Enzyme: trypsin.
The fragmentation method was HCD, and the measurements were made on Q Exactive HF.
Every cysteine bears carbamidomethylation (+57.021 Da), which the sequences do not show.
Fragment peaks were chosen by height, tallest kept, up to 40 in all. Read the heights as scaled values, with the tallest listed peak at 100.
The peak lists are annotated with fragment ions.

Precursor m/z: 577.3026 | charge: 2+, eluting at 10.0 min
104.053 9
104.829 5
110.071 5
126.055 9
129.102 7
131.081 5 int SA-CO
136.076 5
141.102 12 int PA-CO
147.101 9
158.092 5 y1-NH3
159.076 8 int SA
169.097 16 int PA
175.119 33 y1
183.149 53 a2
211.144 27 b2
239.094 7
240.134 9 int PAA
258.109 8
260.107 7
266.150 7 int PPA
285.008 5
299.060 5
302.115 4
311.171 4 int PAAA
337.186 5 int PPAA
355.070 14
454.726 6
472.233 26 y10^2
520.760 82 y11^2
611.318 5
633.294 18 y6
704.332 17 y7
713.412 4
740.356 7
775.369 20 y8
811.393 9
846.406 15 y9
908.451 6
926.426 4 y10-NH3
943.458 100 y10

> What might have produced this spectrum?
LPPAAAGSAQDR (99%)

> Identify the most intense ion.
Peak m/z 943.458 -> y10: the last 10 residues (PAAAGSAQDR), charge 1+.